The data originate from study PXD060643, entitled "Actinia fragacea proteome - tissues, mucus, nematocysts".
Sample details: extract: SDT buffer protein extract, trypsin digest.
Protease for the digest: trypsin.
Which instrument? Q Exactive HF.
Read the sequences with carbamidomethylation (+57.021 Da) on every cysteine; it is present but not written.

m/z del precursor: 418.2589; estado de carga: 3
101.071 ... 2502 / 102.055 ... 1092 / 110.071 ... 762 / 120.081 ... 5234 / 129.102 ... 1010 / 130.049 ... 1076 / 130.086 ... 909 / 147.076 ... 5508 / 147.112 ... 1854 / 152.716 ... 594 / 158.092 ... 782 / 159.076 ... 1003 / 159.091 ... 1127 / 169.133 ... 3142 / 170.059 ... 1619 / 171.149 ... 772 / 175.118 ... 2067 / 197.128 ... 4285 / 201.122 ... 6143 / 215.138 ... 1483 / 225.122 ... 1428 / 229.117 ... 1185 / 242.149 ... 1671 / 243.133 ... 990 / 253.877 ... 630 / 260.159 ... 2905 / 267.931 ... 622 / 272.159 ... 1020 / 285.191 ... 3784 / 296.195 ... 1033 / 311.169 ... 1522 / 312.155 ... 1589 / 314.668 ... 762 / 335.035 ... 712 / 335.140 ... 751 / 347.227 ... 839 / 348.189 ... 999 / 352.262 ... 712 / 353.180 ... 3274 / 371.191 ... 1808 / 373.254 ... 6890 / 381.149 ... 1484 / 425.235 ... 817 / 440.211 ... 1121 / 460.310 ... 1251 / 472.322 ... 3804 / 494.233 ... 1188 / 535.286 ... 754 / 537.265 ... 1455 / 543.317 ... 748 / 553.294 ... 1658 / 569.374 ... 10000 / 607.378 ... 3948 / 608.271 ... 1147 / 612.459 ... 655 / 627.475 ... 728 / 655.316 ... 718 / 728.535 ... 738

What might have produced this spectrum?
ELQLSIPVVVR, probability 0.99

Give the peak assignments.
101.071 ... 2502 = Imm-Q / 102.055 ... 1092 = a1 / 110.071 ... 762 = ? / 120.081 ... 5234 = ? / 129.102 ... 1010 = ? / 130.049 ... 1076 = ? / 130.086 ... 909 = ? / 147.076 ... 5508 = ? / 147.112 ... 1854 = ? / 152.716 ... 594 = ? / 158.092 ... 782 = y1-NH3 / 159.076 ... 1003 = ? / 159.091 ... 1127 = ? / 169.133 ... 3142 = ? / 170.059 ... 1619 = ? / 171.149 ... 772 = ? / 175.118 ... 2067 = y1 / 197.128 ... 4285 = ? / 201.122 ... 6143 = ? / 215.138 ... 1483 = a2 / 225.122 ... 1428 = b2-H2O / 229.117 ... 1185 = ? / 242.149 ... 1671 = ? / 243.133 ... 990 = b2 / 253.877 ... 630 = ? / 260.159 ... 2905 = ? / 267.931 ... 622 = ? / 272.159 ... 1020 = ? / 285.191 ... 3784 = y5²⁺ / 296.195 ... 1033 = internal PVV / 311.169 ... 1522 = ? / 312.155 ... 1589 = ? / 314.668 ... 762 = ? / 335.035 ... 712 = ? / 335.140 ... 751 = ? / 347.227 ... 839 = ? / 348.189 ... 999 = ? / 352.262 ... 712 = ? / 353.180 ... 3274 = b3-H2O / 371.191 ... 1808 = b3 / 373.254 ... 6890 = y3 / 381.149 ... 1484 = ? / 425.235 ... 817 = ? / 440.211 ... 1121 = ? / 460.310 ... 1251 = ? / 472.322 ... 3804 = y4 / 494.233 ... 1188 = ? / 535.286 ... 754 = ? / 537.265 ... 1455 = ? / 543.317 ... 748 = ? / 553.294 ... 1658 = b5-H2O / 569.374 ... 10000 = y5 / 607.378 ... 3948 = ? / 608.271 ... 1147 = ? / 612.459 ... 655 = ? / 627.475 ... 728 = ? / 655.316 ... 718 = ? / 728.535 ... 738 = ?

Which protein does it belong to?
Succinate--CoA ligase [ADP-forming] subunit beta, mitochondrial (LOC116286396, A0A6P8GWZ0, Actinia tenebrosa), residues 389 to 399.